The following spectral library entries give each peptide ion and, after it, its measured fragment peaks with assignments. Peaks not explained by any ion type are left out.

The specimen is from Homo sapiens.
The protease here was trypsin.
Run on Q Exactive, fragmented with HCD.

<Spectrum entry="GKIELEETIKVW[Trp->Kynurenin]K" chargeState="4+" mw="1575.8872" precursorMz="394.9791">
<productMz>102.055 129.102 130.086 147.112 169.097 186.123 187.144 197.128 213.087 215.138 231.097 241.081 242.186 243.133 259.092 281.197 299.207 320.159 337.186 339.220 389.744 400.254 410.239 418.243 428.249 436.254 442.301 445.260 454.263 509.780 518.785 541.333 546.339 564.348 575.327 677.434 778.479 907.520</productMz>
<rel_int>42 100 19 27 5 35 19 12 6 18 10 7 6 14 6 23 15 12 17 5 9 6 17 12 31 22 5 15 8 29 10 11 7 28 5 9 11 6</rel_int>
<ion>"imm E" "y1-H2O" "y1-NH3" "y1" "y2 2+" "b2" "internal TI-CO" "internal TI-H2O" "internal ET-H2O" "internal TI" "internal ET" "internal EE-H2O" "internal KI" "internal IE" "internal EE" "b3-H2O" "b3" "y2-NH3" "y2" "y5 2+" "y6 2+" "a4" "b4-H2O" "y3-H2O" "b4" "y3" "internal TIKV" "y7-H2O 2+" "y7 2+" "y8-H2O 2+" "y8 2+" "b5" "y4-H2O" "y4" "y9 2+" "y5" "y6" "y7"</ion>
</Spectrum>
Estimated probability: 0.90

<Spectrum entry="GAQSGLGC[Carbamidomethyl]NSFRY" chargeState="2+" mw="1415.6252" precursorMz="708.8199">
<productMz>101.071 120.081 129.066 136.076 198.087 216.097 257.124 338.182 344.156 383.166 401.178 485.249 496.250 572.282 635.784 686.324 846.353 886.350 903.376 1016.459 1073.481 1142.502 1143.495 1160.513 1271.542</productMz>
<rel_int>53 7 20 7 5 6 14 8 5 4 4 5 4 11 10 14 17 4 100 28 54 5 5 71 6</rel_int>
<ion>"a2" "imm F" "b2" "imm Y" "internal QS-H2O" "internal QS" "b3" "y2" "b4" "b5-H2O" "b5" "y3" "b6-H2O" "y4" "y11-H2O 2+" "y5" "y6" "y7-NH3" "y7" "y8" "y9" "y10-H2O" "y10-NH3" "y10" "y11-NH3"</ion>
</Spectrum>
Estimated probability: 0.99

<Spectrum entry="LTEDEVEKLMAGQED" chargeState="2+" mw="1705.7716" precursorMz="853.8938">
<productMz>101.071 102.055 129.066 134.045 186.087 187.144 197.128 201.123 213.087 215.139 229.119 231.098 245.077 257.124 263.087 315.130 326.170 346.125 373.136 374.119 386.167 431.138 459.207 475.168 519.205 570.239 588.251 669.308 687.319 891.424 944.457 1002.455 1020.464 1039.532 1057.542 1119.531 1188.579 1230.568 1363.600 1492.645</productMz>
<rel_int>24 27 15 19 24 44 46 22 13 44 14 13 100 22 27 15 23 19 13 16 15 12 17 13 17 12 16 13 13 22 17 12 38 18 41 25 25 13 13 12</rel_int>
<ion>"imm Q" "imm E" "internal AG" "y1" "internal GQ" "a2" "b2-H2O" "internal EV-CO" "internal TE-H2O" "b2" "internal EV" "internal TE" "y2-H2O" "internal AGQ" "y2" "internal GQE" "b3-H2O" "internal TED" "y3-H2O" "y3-NH3" "internal AGQE" "y4-NH3" "b4" "internal TEDE" "y5" "b5-H2O" "b5" "b6-H2O" "b6" "y8" "b8" "y9-H2O" "y9" "b9-H2O" "b9" "y10" "b10" "y11-H2O" "y12" "y13"</ion>
</Spectrum>
Estimated probability: 0.99